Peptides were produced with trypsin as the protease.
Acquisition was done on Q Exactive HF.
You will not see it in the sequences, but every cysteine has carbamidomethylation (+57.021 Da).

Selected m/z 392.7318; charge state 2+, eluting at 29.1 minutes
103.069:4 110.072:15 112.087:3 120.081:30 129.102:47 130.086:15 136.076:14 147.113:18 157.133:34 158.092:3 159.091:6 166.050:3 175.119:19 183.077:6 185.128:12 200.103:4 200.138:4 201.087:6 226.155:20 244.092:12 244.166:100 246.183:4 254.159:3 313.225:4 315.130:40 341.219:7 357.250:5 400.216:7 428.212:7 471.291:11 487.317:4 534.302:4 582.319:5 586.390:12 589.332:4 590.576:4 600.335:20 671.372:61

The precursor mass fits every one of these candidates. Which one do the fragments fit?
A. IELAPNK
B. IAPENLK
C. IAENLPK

The answer is C. Ion matches (b and y): 2 for A, 4 for B and 8 for C.

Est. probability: 99%
Peak identities: y2 (244.17), y6 (671.37), y1-H2O (129.10), internal AEN (315.13), a2 (157.13), y5 (600.34), y2-H2O (226.16), y1 (147.11), y1-NH3 (130.09), b2 (185.13), internal EN (244.09), y4 (471.29), a4 (400.22), b4 (428.21), internal AE (201.09), internal AE-H2O (183.08), y5-H2O (582.32), y3 (357.25)